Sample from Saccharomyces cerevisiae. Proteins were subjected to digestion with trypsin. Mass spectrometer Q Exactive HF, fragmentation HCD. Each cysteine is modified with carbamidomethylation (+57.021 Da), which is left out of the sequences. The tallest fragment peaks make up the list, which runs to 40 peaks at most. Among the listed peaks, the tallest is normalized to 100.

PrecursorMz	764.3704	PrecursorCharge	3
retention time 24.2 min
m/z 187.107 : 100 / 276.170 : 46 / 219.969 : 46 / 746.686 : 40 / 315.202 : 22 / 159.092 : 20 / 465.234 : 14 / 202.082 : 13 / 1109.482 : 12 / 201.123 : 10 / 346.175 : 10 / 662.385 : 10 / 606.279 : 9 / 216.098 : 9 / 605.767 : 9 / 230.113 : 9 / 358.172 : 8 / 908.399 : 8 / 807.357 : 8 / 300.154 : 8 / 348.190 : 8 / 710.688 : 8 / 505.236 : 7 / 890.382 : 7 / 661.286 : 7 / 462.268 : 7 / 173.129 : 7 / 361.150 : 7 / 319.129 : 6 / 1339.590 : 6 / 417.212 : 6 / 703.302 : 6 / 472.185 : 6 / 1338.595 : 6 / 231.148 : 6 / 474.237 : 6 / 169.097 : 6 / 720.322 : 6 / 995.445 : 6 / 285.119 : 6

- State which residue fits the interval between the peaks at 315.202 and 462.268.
  For a gap of 147.066, the match is phenylalanine (F), with residue mass 147.068.

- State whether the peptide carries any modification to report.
  No modification to report.

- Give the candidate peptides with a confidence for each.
  KNDFTNSTSNTQQYSIFKPA (prob. 99%)

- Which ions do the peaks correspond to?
  187.107: y2
315.202: y3
462.268: y4
662.385: y6
358.172: b3
505.236: b4
606.279: b5
720.322: b6
807.357: b7
908.399: b8
995.445: b9
1109.482: b10
605.767: b11++
1338.595: b12
169.097: y2-H2O
703.302: b6-NH3
661.286: b12-NH3++
173.129: int SI-CO
201.123: int SI
202.082: int NS
216.098: int TN
230.113: int TQ
276.170: int FK
348.190: int SIF
1339.590: b12 isotope

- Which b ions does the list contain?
  b3, b4, b5, b6, b7, b8, b9, b10, b11 and b12.